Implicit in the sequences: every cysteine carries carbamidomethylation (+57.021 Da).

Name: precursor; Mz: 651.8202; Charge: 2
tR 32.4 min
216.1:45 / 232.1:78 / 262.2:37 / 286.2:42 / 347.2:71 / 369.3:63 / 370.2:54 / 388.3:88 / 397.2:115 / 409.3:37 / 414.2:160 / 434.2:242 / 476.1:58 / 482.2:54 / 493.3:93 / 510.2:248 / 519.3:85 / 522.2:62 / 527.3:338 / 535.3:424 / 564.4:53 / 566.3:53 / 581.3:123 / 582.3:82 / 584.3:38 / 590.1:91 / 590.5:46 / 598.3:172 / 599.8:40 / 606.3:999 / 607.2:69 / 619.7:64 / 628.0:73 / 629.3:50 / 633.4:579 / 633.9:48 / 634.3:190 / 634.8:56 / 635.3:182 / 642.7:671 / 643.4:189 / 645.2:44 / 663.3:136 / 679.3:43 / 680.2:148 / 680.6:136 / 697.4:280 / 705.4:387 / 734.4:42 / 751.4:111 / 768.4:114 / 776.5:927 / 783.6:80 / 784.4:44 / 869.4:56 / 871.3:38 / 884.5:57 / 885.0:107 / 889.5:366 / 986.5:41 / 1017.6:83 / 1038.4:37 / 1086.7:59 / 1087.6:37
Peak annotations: 606.3 -> y(6), 776.5 -> y(8), 642.7 -> p-H2O 2+, 535.3 -> y(5), 705.4 -> y(7), 889.5 -> y(9), 527.3 -> b(5), 697.4 -> b(7), 510.2 -> b(5)-NH3, 434.2 -> y(4), 598.3 -> b(6), 414.2 -> b(4), 581.3 -> b(6)-NH3, 397.2 -> b(4)-NH3, 768.4 -> b(8), 751.4 -> b(8)-NH3, 1017.6 -> y(10), 232.1 -> y(2), 347.2 -> y(3), 607.2 -> y(6) isotope, 869.4 -> b(9), 566.3 -> y(11) 2+, 679.3 -> b(7)-H2O, 286.2 -> b(3)
Candidate: NGNQIAVATSDGR
Match probability: 99%
Alternatives: none found
Theoretical neutral mass: 1301.6324 Da
Precursor mass error: -5.0 ppm
Protein match: Uncharacterized protein (AB1Y20_010063, A0AB34K7U1)
Neutral mass: 1301.626 Da

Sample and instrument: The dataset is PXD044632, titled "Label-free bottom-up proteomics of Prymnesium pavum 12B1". Biological source: Prymnesium parvum. Enzyme: trypsin. Acquired on Orbitrap Fusion with CID. Fragment masses are of low resolution, good to about 0.5 m/z.